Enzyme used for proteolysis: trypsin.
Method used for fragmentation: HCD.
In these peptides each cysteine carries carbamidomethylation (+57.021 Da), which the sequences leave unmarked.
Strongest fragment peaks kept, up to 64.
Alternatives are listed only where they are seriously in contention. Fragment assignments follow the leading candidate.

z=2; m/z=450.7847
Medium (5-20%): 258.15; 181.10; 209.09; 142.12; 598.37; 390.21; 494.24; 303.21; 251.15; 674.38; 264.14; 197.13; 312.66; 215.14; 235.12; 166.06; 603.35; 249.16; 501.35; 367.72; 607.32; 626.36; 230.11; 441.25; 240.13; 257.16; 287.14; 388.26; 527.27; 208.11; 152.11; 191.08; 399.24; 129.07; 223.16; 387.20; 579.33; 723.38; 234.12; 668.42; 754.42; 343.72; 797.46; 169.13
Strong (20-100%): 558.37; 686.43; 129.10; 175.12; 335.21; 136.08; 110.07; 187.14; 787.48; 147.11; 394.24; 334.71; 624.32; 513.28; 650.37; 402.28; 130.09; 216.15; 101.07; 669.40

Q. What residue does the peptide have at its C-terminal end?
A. Arginine (R)

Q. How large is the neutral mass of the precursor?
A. 899.555 Da [(m/z − 1.00728) × 2].

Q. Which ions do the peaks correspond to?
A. y1 at 175.12 | y2 at 303.21 | y3 at 402.28 | y4 at 501.35 | y5 at 558.37 | y6 at 686.43 | y6++ at 343.72 | y7 at 787.48 | y7++ at 394.24 | b2 at 215.14 | y6-NH3 at 669.40 | y6-NH3++ at 335.21 | b2-H2O at 197.13 | a2 at 187.14 | internal TQG at 287.14 | imm. Q at 101.07

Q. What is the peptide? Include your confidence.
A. {"LTQGVVKR": "99%"}

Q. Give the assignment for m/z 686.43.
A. Identity of m/z 686.43: y6 - the last 6 residues (QGVVKR), charge 1+.

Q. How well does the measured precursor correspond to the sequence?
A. Calculation gives m/z 450.7849, hence an error of -0.4 ppm.

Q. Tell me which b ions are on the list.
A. b2.

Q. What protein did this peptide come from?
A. NEDD8-activating enzyme E1 catalytic subunit (uba3, Q7ZVX6, Danio rerio), residues 300 to 307 (other genes whose proteins hold it: 1).